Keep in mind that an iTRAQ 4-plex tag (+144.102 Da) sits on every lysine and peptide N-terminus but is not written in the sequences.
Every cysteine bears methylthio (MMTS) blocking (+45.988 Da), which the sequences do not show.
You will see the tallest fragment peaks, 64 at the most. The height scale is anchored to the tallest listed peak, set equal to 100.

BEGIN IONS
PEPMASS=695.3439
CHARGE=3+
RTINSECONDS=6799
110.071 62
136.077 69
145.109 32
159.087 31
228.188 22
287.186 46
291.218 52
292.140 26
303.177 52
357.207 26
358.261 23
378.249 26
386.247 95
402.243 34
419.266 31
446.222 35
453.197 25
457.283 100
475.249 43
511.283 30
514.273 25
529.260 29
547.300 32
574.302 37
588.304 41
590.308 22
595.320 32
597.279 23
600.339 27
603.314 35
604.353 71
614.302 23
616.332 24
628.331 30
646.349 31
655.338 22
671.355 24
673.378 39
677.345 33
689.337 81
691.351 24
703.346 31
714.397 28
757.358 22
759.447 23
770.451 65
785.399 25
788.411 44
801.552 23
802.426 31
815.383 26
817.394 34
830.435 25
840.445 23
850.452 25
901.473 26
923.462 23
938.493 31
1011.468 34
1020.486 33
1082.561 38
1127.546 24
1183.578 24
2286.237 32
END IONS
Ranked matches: {"SWGVDVITAGNHVWDQR": "firm, 98%"}
Modified residues: only the fixed ones | Error: -12.4 ppm | Matched intensity: 22% | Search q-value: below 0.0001
Interpreted peaks:
  303.177 y2
  703.346 y5
  1011.468 y8
  1183.578 y10
  475.249 b3
  574.302 b4
  689.337 b5
  788.411 b6
  901.473 b7
  691.351 b12^2
  110.071 imm(H)
  145.109 whole tag

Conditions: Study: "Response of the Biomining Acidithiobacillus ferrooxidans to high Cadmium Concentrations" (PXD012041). Sampled organism(s): Acidithiobacillus ferrooxidans ATCC 53993. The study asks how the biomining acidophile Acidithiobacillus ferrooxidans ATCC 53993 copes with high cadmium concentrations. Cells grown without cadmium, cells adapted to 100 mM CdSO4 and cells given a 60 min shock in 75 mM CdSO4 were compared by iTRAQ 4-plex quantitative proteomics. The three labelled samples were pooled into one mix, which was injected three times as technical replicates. Sample conditions: strain: ATCC 53993; material: cells; itraq mix: control (114), adapted to 100 mM CdSO4 (115), 60 min shock in 75 mM CdSO4 (116). The digest was prepared with trypsin. Measured on TripleTOF 5600.